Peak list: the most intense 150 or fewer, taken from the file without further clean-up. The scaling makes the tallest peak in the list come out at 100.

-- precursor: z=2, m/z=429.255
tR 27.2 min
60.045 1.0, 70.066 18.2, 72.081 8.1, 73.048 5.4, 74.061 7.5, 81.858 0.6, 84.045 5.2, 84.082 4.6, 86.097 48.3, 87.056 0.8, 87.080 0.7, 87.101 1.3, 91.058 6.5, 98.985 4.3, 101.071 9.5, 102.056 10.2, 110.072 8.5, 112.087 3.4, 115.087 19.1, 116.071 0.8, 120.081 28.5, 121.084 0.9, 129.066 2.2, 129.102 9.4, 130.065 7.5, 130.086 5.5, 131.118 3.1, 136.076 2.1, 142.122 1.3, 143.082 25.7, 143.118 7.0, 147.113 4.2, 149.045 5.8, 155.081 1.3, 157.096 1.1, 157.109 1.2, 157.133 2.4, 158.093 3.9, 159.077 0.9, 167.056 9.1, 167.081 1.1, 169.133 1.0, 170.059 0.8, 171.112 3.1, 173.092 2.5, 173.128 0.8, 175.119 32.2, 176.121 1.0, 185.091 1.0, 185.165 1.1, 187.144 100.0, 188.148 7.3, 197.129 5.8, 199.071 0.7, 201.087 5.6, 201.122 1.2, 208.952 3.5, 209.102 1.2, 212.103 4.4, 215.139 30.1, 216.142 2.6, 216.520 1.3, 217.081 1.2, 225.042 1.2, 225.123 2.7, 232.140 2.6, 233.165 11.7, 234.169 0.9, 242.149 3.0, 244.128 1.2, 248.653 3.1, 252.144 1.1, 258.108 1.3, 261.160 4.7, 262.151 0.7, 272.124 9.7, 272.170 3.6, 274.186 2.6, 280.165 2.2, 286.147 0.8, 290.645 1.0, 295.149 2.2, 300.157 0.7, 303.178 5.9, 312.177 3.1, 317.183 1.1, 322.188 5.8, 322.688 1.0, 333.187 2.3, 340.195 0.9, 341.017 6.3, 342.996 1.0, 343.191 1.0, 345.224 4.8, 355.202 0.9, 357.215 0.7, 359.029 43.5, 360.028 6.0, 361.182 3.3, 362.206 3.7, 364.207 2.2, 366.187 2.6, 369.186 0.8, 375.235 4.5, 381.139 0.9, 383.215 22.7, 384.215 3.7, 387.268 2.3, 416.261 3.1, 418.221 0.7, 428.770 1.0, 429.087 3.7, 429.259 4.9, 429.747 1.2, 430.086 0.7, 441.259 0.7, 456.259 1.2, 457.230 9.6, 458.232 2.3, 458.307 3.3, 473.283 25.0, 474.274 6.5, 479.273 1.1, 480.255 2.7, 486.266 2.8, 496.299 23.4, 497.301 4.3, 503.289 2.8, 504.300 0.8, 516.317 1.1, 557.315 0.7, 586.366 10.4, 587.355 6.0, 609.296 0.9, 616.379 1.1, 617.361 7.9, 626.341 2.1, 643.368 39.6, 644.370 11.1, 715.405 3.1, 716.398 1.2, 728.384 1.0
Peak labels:
mz,ion
175.12,y1 +R
312.18,y2 +H
383.22,y3 +A
496.30,y4 +L
248.65,y4++
643.37,y5 +F
322.19,y5++
215.14,b2 +TL
362.21,b3 +F
157.11,y1-H2O
158.09,y1-NH3
295.15,y2-NH3
366.19,y3-NH3
479.27,y4-NH3
626.34,y5-NH3
197.13,b2-H2O
74.06,a1
187.14,a2
209.10,int(AH)
233.17,int(LF-CO)
261.16,int(LF)
86.10,imm. L/I
110.07,imm. H
112.09,imm. R-NH3
120.08,imm. F
87.10,imm. L/I iso1
121.08,imm. F iso1
176.12,y1 iso1
188.15,a2 iso1
216.14,b2 iso1
234.17,int(LF-CO) iso1
322.69,y5++ iso1
384.22,y3 iso1
497.30,y4 iso1
644.37,y5 iso1
What it could be:
* TLFLAHR [firm]
Calculated monoisotopic mass: 856.4919 Da | Cleavages seen: 5 of 6 | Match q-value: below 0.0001 | Source protein: Methyltransferase (Methylase) putative signal peptide (FRAAL5975, Q0RD73) | Precursor neutral mass: 856.495 Da | Order taken from the database: T1-L2

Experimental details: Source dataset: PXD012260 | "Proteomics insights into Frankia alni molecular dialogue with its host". The sample originates from Frankia alni ACN14a. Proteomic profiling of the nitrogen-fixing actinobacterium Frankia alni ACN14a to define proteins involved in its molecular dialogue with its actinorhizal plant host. Recorded for this sample: strain: ACN14a. The sample was digested using trypsin. The instrument in this experiment was Q Exactive.